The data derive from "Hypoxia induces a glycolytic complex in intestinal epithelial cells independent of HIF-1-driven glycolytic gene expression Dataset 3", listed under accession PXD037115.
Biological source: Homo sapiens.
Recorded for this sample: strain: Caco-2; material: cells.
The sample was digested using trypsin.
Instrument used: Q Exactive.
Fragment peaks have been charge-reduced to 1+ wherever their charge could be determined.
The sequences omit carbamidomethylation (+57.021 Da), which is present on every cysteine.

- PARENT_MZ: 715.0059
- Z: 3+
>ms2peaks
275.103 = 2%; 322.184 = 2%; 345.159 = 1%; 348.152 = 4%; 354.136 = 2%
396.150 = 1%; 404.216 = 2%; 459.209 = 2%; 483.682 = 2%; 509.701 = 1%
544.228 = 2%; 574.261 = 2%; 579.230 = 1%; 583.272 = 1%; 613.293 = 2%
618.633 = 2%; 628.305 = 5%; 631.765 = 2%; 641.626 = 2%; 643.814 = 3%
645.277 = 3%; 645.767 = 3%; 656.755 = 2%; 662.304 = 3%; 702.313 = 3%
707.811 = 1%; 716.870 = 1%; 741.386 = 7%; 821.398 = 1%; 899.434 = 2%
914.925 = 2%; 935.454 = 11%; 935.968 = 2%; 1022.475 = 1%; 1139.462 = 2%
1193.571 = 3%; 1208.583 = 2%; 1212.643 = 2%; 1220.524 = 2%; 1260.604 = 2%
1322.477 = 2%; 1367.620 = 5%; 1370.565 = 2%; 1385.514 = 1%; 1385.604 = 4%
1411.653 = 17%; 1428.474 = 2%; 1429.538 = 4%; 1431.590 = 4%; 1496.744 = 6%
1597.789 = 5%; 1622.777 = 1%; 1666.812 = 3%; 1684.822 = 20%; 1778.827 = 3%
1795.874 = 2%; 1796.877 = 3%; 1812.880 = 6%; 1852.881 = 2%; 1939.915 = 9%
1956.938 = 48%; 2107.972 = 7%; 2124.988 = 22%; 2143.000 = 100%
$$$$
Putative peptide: GESGQSTNREQDLLSHEQK
Probability correct: 0.99
Chemical formula: C85H139N29O36
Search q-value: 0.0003
Observed mass: 2141.996 Da
Fragment ions: 404.216 = y3, 628.305 = y5, 741.386 = y6, 1496.744 = y12, 1597.789 = y13, 1684.822 = y14, 1812.880 = y15, 935.454 = y16^2, 1956.938 = y17, 459.209 = b9^2, 645.277 = b12^2, 1208.583 = y10-H2O, 1666.812 = y14-H2O, 1795.874 = y15-NH3, 1852.881 = y16-NH3, 1939.915 = y17-NH3, 1385.604 = b13-NH3, 2143.000 = p, 1796.877 = y15-NH3 13C